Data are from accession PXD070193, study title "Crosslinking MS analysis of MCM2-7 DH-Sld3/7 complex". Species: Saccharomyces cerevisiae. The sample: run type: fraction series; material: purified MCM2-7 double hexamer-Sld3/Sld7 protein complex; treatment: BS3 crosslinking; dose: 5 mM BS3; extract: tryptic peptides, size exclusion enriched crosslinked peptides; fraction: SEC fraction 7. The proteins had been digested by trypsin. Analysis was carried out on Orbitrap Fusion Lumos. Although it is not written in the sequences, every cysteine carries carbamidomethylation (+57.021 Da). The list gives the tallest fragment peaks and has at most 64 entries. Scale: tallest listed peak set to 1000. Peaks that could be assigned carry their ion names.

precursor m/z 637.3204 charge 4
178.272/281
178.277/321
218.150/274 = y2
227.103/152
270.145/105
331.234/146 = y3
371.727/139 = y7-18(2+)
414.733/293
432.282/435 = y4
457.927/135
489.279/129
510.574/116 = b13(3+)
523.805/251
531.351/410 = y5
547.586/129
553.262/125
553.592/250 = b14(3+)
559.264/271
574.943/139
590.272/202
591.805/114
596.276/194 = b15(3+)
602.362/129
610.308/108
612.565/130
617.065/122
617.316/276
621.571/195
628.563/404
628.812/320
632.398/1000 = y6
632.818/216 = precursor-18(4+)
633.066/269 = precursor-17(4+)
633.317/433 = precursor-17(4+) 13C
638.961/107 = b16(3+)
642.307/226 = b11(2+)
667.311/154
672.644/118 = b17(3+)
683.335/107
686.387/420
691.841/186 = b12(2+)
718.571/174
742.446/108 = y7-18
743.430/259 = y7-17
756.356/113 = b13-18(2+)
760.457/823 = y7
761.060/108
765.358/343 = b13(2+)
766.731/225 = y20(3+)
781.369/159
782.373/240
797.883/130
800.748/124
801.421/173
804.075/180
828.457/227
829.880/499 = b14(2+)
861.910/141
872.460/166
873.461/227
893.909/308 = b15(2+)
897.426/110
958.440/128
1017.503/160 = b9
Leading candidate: M[+15.9949]TDVDRVAIHEVM[+15.9949]EQQTVTIAK
Confidence: 0.99
Other contenders: none found
PTMs: oxidation on M1 and oxidation on M13
Mass error: +0.3 ppm
Bonds covered: 12 of 21
From protein: DNA replication licensing factor MCM3 (MCM3, P24279)
Organism: Saccharomyces cerevisiae
Observed mass: 2545.252 Da
Order not fixed by the main ion series: M1-T2, D3-I9, H10-E11, A21-K22